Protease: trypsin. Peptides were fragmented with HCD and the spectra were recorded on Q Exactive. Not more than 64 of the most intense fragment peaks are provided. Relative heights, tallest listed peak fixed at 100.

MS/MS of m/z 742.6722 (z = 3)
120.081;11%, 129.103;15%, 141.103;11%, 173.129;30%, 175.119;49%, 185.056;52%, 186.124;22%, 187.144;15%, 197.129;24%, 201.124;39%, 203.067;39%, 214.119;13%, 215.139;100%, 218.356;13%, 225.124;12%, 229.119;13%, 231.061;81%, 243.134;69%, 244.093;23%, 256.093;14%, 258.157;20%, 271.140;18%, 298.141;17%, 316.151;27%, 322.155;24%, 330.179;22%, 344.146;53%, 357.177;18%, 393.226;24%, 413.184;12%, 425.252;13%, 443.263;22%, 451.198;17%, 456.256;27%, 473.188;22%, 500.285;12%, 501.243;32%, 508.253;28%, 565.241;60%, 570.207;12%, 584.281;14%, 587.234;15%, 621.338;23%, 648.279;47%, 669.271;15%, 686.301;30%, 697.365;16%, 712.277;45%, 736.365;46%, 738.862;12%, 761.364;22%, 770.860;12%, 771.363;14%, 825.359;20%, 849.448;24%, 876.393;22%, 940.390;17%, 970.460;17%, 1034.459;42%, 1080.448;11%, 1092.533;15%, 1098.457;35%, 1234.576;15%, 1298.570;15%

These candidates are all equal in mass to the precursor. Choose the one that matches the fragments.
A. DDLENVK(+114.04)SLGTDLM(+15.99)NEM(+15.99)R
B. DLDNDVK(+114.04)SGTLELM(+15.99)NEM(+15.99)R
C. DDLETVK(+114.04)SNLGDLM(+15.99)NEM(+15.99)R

A

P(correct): 99%
Annotated peaks: 175.12: y1; 322.16: y2; 451.20: y3; 565.24: y4; 712.28: y5; 825.36: y6; 413.18: y6^2+; 940.39: y7; 1098.46: y9; 1298.57: y11; 770.86: y12^2+; 231.06: b2; 344.15: b3; 473.19: b4; 587.23: b5; 686.30: b6; 258.16: y2-64; 501.24: y4-64; 648.28: y5-64; 761.36: y6-64; 876.39: y7-64; 1034.46: y9-64; 1080.45: y9-18; 1234.58: y11-64; 738.86: y12-64^2+; 570.21: b5-17; 669.27: b6-17; 203.07: a2; 316.15: a3; 357.18: internal-LEN; 425.25: internal-K(+114.04)SL-18; 443.26: internal-K(+114.04)SL; 456.26: internal-NVK(+114.04); 500.29: internal-K(+114.04)SLG; 771.36: y12^2+ isotope